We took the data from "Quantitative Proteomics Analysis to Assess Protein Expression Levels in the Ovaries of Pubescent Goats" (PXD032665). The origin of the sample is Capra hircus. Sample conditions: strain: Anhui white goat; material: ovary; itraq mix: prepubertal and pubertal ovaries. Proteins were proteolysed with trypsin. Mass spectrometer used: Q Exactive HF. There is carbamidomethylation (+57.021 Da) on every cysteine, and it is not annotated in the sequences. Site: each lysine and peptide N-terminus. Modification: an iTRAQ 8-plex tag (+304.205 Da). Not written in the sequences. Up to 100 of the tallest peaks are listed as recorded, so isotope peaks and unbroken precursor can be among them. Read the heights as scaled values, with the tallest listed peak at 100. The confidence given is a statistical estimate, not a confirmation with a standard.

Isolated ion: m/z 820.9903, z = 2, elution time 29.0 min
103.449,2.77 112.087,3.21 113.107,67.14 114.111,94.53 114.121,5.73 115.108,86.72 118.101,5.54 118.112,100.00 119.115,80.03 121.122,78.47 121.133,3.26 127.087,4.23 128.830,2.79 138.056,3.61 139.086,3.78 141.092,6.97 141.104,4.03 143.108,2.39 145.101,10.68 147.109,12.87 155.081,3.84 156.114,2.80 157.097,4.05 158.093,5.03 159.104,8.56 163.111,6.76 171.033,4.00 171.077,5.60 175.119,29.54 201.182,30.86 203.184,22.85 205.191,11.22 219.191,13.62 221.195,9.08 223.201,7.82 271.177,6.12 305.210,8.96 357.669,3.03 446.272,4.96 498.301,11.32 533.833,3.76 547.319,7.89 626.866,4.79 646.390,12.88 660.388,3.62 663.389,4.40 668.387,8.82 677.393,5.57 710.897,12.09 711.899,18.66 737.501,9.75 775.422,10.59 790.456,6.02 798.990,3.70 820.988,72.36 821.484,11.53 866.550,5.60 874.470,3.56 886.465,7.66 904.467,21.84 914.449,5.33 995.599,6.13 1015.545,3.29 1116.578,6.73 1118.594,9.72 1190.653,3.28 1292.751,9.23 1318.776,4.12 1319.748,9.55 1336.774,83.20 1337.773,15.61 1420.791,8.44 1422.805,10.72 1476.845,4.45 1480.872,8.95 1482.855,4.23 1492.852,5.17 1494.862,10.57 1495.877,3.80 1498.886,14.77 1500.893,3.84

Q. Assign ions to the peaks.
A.
175.119,y1
446.272,y4
547.319,y5
646.390,y6
775.422,y7
904.467,y8
737.501,b1
866.550,b2
995.599,b3
626.866,b6²⁺
677.393,b7²⁺
158.093,y1-NH3
271.177,y2-NH3
886.465,y8-H2O
1336.774,b7-NH3
668.387,b7-H2O²⁺
820.988,prec²⁺
112.087,immonium R-NH3
305.210,intact tag
113.107,reporter ion
114.111,reporter ion
114.121,reporter ion
115.108,reporter ion
118.101,reporter ion
118.112,reporter ion
119.115,reporter ion
121.122,reporter ion
821.484,prec²⁺ M+1
1337.773,b7-NH3 M+1

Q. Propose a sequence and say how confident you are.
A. KEEVTGTLR
Confidence in the match: very high
Could also be: none

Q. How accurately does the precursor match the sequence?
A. Theoretical m/z 820.9932; mass error -3.5 ppm.

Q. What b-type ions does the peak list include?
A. b1, b2, b3, b6 and b7.

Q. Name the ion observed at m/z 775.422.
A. Identity of m/z 775.422: y7 - the last 7 residues (EVTGTLR), charge 1+.

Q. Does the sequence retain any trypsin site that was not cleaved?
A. 1, located after K1.